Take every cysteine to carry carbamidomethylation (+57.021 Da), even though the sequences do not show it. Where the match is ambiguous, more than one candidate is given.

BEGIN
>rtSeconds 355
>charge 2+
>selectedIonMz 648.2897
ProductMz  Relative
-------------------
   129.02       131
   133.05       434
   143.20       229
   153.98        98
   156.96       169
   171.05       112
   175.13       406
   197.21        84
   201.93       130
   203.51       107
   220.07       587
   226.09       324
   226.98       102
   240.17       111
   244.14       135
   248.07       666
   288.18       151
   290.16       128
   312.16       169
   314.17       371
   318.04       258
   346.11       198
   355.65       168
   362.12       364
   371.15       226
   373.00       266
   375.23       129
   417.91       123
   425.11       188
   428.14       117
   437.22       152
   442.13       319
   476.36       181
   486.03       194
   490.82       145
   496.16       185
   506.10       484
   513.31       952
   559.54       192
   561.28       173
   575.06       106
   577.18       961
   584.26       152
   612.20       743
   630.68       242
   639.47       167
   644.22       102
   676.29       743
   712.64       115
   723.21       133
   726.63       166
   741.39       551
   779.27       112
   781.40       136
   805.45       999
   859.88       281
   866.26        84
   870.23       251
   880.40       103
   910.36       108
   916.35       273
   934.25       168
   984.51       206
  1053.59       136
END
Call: CSNEEVAAM(+15.99)IR (confidence 0.99)
Explained intensity: 36%
Cleavages seen: 8 of 10
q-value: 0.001
Fragment annotation:
a1: 133.05
y1: 175.13
a2: 220.07
b2: 248.07
y2: 288.18
b3: 362.12
y4: 506.10
y5: 577.18
prec-H2O(2+): 639.47
y6: 676.29
y7: 805.45

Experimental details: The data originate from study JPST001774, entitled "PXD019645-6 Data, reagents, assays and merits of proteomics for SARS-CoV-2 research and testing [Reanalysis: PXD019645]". Digestion: trypsin. Instrument = Orbitrap Fusion Lumos. MS2 resolution: low (0.5 m/z tolerance).